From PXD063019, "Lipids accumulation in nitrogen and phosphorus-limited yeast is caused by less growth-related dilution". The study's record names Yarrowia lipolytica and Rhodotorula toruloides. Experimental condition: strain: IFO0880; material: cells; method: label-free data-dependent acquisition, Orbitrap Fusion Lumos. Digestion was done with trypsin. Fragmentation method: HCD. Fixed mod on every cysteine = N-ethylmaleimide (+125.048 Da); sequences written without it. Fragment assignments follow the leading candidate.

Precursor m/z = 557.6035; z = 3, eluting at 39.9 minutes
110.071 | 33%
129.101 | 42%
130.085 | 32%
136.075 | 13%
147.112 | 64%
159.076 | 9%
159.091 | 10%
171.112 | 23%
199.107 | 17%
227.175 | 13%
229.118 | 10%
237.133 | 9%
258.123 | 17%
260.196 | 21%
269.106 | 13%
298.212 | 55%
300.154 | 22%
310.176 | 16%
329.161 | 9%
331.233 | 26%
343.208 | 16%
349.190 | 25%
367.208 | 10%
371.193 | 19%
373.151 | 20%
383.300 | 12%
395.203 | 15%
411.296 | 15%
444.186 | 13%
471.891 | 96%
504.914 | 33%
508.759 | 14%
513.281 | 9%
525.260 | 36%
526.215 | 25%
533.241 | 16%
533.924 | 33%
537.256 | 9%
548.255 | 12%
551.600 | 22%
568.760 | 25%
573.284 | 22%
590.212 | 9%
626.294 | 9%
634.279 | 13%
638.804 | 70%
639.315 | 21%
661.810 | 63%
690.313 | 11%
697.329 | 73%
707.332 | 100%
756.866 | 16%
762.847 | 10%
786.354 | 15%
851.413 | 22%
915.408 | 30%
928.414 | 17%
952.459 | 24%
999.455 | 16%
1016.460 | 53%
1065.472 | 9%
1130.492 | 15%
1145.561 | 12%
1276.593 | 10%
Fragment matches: Imm-H = 110.071, y1-H2O = 129.101, y1-NH3 = 130.085, y1 = 147.112, b2 = 159.076, internal ELG = 300.154, y3 = 349.190, a4 = 367.208, b4 = 395.203, y12+++ = 471.891, y13+++ = 504.914, y9++ = 508.759, y14+++ = 533.924, p-H2O+++ = 551.600, y10++ = 573.284, y11++ = 638.804, b12++ = 661.810, y6 = 690.313, b13++ = 697.329, y12++ = 707.332, y13++ = 756.866, b14++ = 762.847, y10 = 1145.561, y11 = 1276.593
Hits: {"ASVHMELGRPEDAMK": "99%"}
Elemental formula: C69H115N21O23S2
Precursor mass error: -1.8 ppm
Explained intensity: 53%
Bond coverage: 10 of 14
Order not fixed by the main ion series: L7-R9, P10-D12